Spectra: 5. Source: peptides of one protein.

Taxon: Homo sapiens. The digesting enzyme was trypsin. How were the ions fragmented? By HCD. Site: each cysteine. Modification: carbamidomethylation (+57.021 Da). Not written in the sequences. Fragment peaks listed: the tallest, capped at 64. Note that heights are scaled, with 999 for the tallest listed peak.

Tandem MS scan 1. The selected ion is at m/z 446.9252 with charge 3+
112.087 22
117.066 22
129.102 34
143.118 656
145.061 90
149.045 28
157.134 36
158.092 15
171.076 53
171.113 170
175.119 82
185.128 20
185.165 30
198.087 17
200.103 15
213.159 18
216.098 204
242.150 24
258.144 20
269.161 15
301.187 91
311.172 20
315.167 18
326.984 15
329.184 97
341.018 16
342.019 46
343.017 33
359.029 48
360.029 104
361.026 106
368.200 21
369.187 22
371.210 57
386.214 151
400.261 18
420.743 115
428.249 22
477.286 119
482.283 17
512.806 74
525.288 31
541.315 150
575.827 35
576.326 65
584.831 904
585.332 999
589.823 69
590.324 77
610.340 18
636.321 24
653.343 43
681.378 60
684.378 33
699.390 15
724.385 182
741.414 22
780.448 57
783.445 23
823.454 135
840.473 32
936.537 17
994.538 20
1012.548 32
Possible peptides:
* AVSGAIVAQRGPGR	99%
Identified fragments: 175.119 is y1, 386.214 is y4, 741.414 is y7, 371.210 is y7++, 840.473 is y8, 420.743 is y8++, 512.806 is y10++, 541.315 is y11++, 584.831 is y12++, 171.113 is b2, 258.144 is b3, 315.167 is b4, 158.092 is y1-NH3, 369.187 is y4-NH3, 525.288 is y5-NH3, 653.343 is y6-NH3, 724.385 is y7-NH3, 823.454 is y8-NH3, 575.827 is y12-H2O++, 143.118 is a2, 117.066 is SG-CO internal, 145.061 is SG internal, 157.134 is AI-CO internal, 185.128 is AI internal, 185.165 is IV-CO internal, 198.087 is SGA-H2O internal, 200.103 is AQ internal, 213.159 is IV internal, 216.098 is SGA internal, 242.150 is GAI internal, 329.184 is SGAI internal, 112.087 is Imm-R-NH3, 585.332 is y12++ isotope

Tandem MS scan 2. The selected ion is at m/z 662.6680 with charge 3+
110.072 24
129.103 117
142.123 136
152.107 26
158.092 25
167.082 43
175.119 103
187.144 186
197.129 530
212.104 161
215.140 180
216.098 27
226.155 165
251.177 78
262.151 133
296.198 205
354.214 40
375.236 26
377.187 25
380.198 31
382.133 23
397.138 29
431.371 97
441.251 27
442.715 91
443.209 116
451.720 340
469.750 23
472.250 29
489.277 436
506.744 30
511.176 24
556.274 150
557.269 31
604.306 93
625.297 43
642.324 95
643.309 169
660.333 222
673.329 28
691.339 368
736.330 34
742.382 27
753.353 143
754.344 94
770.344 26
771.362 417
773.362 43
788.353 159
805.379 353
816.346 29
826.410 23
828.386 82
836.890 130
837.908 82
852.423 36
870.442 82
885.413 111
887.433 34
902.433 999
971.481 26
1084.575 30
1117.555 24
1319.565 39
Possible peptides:
* ITVPKQSDSQPNSDNLSR	99%
Identified fragments: 175.119 is y1, 262.151 is y2, 375.236 is y3, 489.277 is y4, 604.306 is y5, 691.339 is y6, 805.379 is y7, 902.433 is y8, 451.720 is y8++, 836.890 is y15++, 215.140 is b2, 1084.575 is b10, 158.092 is y1-NH3, 472.250 is y4-NH3, 673.329 is y6-H2O, 788.353 is y7-NH3, 885.413 is y8-NH3, 442.715 is y8-H2O++, 443.209 is y8-NH3++, 506.744 is y9-H2O++, 828.386 is y15-NH3++, 197.129 is b2-H2O, 296.198 is b3-H2O, 469.750 is b9-H2O++, 187.144 is a2, 212.104 is PN internal, 216.098 is QS internal, 226.155 is PK internal, 354.214 is PKQ internal, 556.274 is PKQSD internal, 643.309 is PKQSDS internal

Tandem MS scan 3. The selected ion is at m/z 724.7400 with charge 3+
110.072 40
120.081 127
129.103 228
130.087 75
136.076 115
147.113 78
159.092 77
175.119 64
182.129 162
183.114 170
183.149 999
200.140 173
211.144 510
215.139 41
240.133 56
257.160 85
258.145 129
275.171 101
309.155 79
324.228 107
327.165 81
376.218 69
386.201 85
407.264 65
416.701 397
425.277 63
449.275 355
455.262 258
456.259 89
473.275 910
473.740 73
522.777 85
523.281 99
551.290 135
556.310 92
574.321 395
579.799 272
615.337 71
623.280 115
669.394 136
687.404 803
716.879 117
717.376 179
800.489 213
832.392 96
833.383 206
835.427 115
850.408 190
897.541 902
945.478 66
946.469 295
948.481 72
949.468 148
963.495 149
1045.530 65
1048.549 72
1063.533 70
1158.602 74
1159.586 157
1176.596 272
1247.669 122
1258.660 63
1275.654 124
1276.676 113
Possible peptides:
* QVSYRTDIVGGVPIITPTQK	99%
Identified fragments: 147.113 is y1, 275.171 is y2, 376.218 is y3, 473.275 is y4, 574.321 is y5, 687.404 is y6, 800.489 is y7, 897.541 is y8, 449.275 is y8++, 850.408 is b7, 963.495 is b8, 1176.596 is b11, 129.103 is y1-H2O, 130.087 is y1-NH3, 257.160 is y2-H2O, 258.145 is y2-NH3, 455.262 is y4-H2O, 556.310 is y5-H2O, 669.394 is y6-H2O, 309.155 is b5-NH3++, 832.392 is b7-H2O, 833.383 is b7-NH3, 416.701 is b7-H2O++, 945.478 is b8-H2O, 946.469 is b8-NH3, 473.740 is b8-NH3++, 1045.530 is b9-NH3, 522.777 is b9-H2O++, 551.290 is b10-H2O++, 1158.602 is b11-H2O, 1159.586 is b11-NH3, 579.799 is b11-H2O++, 200.140 is a2, 183.149 is PI-CO internal, 211.144 is PI internal, 215.139 is IT internal, 324.228 is PII internal, 327.165 is PTQ internal, 425.277 is PIIT internal, 136.076 is Imm-Y, 523.281 is b9-H2O++ isotope

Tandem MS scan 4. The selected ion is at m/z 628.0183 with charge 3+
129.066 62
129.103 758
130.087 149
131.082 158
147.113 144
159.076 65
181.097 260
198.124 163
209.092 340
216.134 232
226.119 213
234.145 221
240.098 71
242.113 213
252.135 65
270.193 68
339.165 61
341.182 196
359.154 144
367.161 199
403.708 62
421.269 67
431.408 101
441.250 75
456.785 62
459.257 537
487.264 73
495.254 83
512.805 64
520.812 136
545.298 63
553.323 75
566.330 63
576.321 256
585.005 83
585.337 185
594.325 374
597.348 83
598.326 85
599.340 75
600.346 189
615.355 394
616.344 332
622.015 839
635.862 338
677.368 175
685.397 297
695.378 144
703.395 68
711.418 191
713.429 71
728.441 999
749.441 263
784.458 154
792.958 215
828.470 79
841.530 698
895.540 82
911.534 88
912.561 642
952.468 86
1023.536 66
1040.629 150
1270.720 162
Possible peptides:
* EPASKVTEQALLRPQSK	99%
Identified fragments: 147.113 is y1, 234.145 is y2, 459.257 is y4, 615.355 is y5, 728.441 is y6, 841.530 is y7, 421.269 is y7++, 912.561 is y8, 456.785 is y8++, 1040.629 is y9, 520.812 is y9++, 585.337 is y10++, 1270.720 is y11, 635.862 is y11++, 685.397 is y12++, 749.441 is y13++, 792.958 is y14++, 828.470 is y15++, 585.005 is y16+++, 129.103 is y1-H2O, 130.087 is y1-NH3, 216.134 is y2-H2O, 441.250 is y4-H2O, 597.348 is y5-H2O, 598.326 is y5-NH3, 711.418 is y6-NH3, 895.540 is y8-NH3, 576.321 is y10-H2O++, 784.458 is y14-NH3++, 209.092 is b2-H2O, 367.161 is b4-H2O, 495.254 is b5-H2O, 594.325 is b6-H2O, 695.378 is b7-H2O, 952.468 is b9-H2O, 703.395 is b13-H2O++, 622.015 is precursor-H2O+++, 131.082 is AS-CO internal, 159.076 is AS internal, 198.124 is PQ-CO internal, 226.119 is PQ internal, 270.193 is LR internal, 359.154 is TEQ internal

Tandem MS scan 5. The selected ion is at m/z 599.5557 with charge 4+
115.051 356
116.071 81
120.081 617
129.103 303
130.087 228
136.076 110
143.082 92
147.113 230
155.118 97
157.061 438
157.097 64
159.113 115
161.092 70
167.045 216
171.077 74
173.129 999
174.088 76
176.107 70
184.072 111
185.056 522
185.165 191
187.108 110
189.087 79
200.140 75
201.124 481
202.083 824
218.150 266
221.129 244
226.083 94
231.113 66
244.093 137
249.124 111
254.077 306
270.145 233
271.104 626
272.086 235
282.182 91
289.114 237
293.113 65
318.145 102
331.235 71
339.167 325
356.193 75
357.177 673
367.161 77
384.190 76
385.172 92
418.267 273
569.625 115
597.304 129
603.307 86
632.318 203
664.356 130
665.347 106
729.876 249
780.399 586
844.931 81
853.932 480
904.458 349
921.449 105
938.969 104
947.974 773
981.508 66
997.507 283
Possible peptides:
* SNSLVSTFTMEKRGFYESLAK	99%
Identified fragments: 147.113 is y1, 218.150 is y2, 331.235 is y3, 418.267 is y4, 664.356 is y11++, 729.876 is y12++, 780.399 is y13++, 853.932 is y14++, 569.625 is y14+++, 904.458 is y15++, 603.307 is y15+++, 947.974 is y16++, 632.318 is y16+++, 997.507 is y17++, 665.347 is y17+++, 202.083 is b2, 289.114 is b3, 129.103 is y1-H2O, 130.087 is y1-NH3, 200.140 is y2-H2O, 201.124 is y2-NH3, 844.931 is y14-H2O++, 938.969 is y16-H2O++, 184.072 is b2-H2O, 185.056 is b2-NH3, 271.104 is b3-H2O, 272.086 is b3-NH3, 384.190 is b4-H2O, 385.172 is b4-NH3, 174.088 is a2, 159.113 is VS-CO internal, 161.092 is ST-CO internal, 171.077 is ST-H2O internal, 187.108 is VS internal, 189.087 is ST internal, 221.129 is TF-CO internal, 231.113 is TF-H2O internal, 249.124 is TF internal, 293.113 is YE internal, 120.081 is Imm-F, 136.076 is Imm-Y

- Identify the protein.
  Pleckstrin homology domain-containing family A member 1 (PLEKHA1, Q9HB21).

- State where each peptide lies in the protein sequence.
  ITVPKQSDSQPNSDNLSR (113-130), QVSYRTDIVGGVPIITPTQK (138-157), AVSGAIVAQRGPGR (283-296), SNSLVSTFTMEKRGFYESLAK (330-350), EPASKVTEQALLRPQSK (365-381).

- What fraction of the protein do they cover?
  The coverage comes to 90 of 404 residues, or 22%.